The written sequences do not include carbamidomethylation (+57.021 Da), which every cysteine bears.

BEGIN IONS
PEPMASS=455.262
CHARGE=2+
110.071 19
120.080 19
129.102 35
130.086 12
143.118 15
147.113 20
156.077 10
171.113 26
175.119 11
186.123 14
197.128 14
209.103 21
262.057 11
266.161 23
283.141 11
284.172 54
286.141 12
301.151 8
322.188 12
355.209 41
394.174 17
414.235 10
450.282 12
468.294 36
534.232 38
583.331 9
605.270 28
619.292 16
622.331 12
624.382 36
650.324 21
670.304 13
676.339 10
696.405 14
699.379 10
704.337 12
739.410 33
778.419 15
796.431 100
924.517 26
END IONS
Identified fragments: 110.071: immonium H, 129.102: y1-H2O, 130.086: y1-NH3, 143.118: a2, 147.113: y1, 171.113: b2, 209.103: int. AH, 266.161: y2-H2O, 284.172: y2, 286.141: b3, 322.188: int. IAH, 355.209: y3, 450.282: y4-H2O, 468.294: y4, 624.382: y6, 739.410: y7, 778.419: y8-H2O, 796.431: y8
Suggested sequence: LGDGVIAHK - 99%
PTMs: none
Theoretical neutral mass: 908.5080 Da
Bonds covered: 7 of 8
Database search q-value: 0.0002
Measured neutral mass: 908.509 Da
Order not fixed by the main ion series: G4-V5

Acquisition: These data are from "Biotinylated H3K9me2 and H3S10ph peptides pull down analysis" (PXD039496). The sample was prepared from Mus musculus. Conditions of this sample: strain: EGFP-SSC cell line; material: spermatogonial stem cell lysate; treatment: H3K9me2 peptide bait; time: 48 h differentiation co-culture; extract: biotin-streptavidin peptide pull-down, on-bead digest. The enzyme used for digestion was trypsin. Data acquired on Orbitrap Fusion Lumos. Fragment m/z values are singly charged equivalents where a charge could be assigned, and as recorded otherwise.